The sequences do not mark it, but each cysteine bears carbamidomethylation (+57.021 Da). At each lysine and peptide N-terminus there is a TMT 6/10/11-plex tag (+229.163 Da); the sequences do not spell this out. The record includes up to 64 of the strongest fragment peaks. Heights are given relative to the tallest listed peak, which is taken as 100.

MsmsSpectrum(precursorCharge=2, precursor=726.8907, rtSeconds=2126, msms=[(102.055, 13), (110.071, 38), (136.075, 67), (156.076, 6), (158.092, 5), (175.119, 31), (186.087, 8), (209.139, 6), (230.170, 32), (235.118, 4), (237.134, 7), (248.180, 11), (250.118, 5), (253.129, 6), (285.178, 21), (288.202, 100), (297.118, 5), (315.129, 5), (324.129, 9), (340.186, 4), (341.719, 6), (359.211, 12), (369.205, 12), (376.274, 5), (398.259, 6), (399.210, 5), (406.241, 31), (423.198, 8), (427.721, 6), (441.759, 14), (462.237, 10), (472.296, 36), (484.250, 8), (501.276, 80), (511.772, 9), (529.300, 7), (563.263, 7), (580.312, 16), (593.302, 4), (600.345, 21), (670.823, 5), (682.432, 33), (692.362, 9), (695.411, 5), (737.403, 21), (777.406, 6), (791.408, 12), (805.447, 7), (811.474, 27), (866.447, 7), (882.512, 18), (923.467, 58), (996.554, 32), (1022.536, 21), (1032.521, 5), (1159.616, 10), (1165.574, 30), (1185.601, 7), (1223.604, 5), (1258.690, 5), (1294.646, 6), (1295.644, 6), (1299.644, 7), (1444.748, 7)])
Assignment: PAMYIGSTDIR (0.99)
Modifications: only the fixed ones; Precursor mass error: +1.6 ppm; Matched intensity: 28%; Bond coverage: 6 of 10; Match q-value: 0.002; From protein: DNA gyrase subunit B (gyrB, A0A6P1ZNB8); Protein's organism: Oceanidesulfovibrio marinus; Measured neutral mass: 1451.767 Da
Peaks accounted for: 288.202: y2 | 136.075: Imm-Y | 230.170: whole tag | 175.119: y1 | 1165.574: b9 | 692.362: b4 | 529.300: b3 | 805.447: b5 | 398.259: b2 | 158.092: y1-NH3

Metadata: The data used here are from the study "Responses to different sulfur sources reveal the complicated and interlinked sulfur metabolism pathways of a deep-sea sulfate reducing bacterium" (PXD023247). Sample species: Oceanidesulfovibrio marinus. Experimental condition: run type: fraction series; strain: CS1; material: cells. Protease: trypsin. For these measurements the instrument was Q Exactive Plus and fragmentation was done by HCD.